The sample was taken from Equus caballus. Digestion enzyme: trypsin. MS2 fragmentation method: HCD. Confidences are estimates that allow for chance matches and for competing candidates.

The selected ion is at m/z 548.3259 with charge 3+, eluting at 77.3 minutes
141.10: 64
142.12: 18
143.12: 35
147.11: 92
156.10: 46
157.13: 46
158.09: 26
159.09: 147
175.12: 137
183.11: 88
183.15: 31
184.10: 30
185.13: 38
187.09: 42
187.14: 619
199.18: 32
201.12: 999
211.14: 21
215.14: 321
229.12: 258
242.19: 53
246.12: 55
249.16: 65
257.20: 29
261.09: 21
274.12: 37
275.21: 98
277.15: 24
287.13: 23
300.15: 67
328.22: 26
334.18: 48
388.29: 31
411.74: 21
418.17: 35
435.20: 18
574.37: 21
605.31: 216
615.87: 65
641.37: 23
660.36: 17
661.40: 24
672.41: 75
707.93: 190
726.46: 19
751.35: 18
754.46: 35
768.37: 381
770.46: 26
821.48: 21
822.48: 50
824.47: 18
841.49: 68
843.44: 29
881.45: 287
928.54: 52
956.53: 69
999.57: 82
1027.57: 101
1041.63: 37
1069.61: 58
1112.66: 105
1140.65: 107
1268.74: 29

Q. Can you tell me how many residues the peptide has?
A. Number of residues: 14.

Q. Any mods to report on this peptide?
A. None.

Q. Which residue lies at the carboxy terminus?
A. That is lysine (K).

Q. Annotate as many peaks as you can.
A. y1 = 147.11 | imm W = 159.09 | a2 = 201.12 | b2 = 229.12 | y2-18 = 257.20 | y2 = 275.21 | b3 = 300.15 | y3 = 388.29 | y4 = 574.37 | y10^2 = 615.87 | y5 = 661.40 | y11^2 = 672.41 | y12^2 = 707.93 | b10 = 1069.61

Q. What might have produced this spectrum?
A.
#1 DLALARTQLSWLKK | 99%